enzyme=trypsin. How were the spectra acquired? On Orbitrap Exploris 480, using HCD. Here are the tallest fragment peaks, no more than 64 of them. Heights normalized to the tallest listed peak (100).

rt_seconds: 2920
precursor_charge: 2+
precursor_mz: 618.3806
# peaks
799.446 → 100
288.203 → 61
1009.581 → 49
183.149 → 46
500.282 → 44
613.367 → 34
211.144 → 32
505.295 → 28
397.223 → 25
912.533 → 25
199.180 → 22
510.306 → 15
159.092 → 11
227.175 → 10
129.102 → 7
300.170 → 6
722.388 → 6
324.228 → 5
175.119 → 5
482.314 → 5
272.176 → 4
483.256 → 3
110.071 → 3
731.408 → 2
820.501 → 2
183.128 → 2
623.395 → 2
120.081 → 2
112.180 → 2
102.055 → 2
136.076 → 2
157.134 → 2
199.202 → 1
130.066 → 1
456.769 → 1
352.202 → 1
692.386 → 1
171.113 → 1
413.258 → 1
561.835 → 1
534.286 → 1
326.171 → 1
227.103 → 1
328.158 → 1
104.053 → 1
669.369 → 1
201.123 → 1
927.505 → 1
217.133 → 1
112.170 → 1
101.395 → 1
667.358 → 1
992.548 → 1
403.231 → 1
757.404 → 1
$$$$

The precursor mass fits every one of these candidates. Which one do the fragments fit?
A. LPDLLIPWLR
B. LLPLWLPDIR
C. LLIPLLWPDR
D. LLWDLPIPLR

Answer: B
Matching b and y ions: 5 for A, 14 for B, 6 for C and 7 for D.

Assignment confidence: 99%
Fragment matches: 175.119 [y(1)] | 288.203 [y(2)] | 403.231 [y(3)] | 500.282 [y(4)] | 613.367 [y(5)] | 799.446 [y(6)] | 912.533 [y(7)] | 456.769 [y(7)(2+)] | 1009.581 [y(8)] | 505.295 [y(8)(2+)] | 561.835 [y(9)(2+)] | 227.175 [b(2)] | 324.228 [b(3)] | 623.395 [b(5)] | 483.256 [y(4)-NH3] | 992.548 [y(8)-NH3] | 199.180 [a(2)] | 183.149 [int(LP-CO)] | 211.144 [int(LP)] | 272.176 [int(LW-CO)] | 300.170 [int(LW)] | 326.171 [int(LPD)] | 397.223 [int(PLW)] | 413.258 [int(LWL)] | 510.306 [int(LPLW)] | 722.388 [int(PLWLPD)] | 159.092 [W immonium]